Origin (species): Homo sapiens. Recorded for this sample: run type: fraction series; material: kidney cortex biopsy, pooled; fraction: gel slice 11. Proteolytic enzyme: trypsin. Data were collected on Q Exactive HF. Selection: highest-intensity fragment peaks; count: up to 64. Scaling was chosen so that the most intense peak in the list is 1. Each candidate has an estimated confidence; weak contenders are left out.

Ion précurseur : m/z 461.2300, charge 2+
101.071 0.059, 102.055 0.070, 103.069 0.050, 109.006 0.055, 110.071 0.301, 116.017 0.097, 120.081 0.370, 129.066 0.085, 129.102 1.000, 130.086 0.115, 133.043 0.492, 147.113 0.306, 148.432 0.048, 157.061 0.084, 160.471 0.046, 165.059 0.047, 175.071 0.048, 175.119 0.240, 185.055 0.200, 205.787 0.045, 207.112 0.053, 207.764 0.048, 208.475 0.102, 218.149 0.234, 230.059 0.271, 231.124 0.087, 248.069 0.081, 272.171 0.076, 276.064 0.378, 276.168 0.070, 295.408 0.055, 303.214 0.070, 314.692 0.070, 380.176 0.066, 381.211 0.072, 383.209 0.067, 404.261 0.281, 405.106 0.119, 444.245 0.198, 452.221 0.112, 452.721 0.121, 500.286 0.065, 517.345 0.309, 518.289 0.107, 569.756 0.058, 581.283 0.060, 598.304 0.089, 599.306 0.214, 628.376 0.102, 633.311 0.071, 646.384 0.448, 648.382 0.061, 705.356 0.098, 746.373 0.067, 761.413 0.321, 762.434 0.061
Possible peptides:
1) C[Carbamidomethyl]DELTRK (confidence 90%)
Formula: C36H64N12O14S
Monoisotopic mass: 920.4386 Da
Intensity explained: 53%
Bonds covered: 6 of 6
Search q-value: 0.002
Neutral mass: 920.445 Da
Stretches of unproven order: none
Peak annotations: 102.055 [imm. E], 129.102 [y1-H2O+], 130.086 [y1-NH3+], 133.043 [a1+], 147.113 [y1+], 248.069 [a2+], 276.064 [b2+], 303.214 [y2+], 314.692 [y5-H2O++], 381.211 [y6++], 404.261 [y3+], 405.106 [b3+], 452.221 [precursor-H2O++], 452.721 [precursor-H2O++ iso1], 500.286 [internal ELTR], 517.345 [y4+], 628.376 [y5-H2O+], 646.384 [y5+], 761.413 [y6+]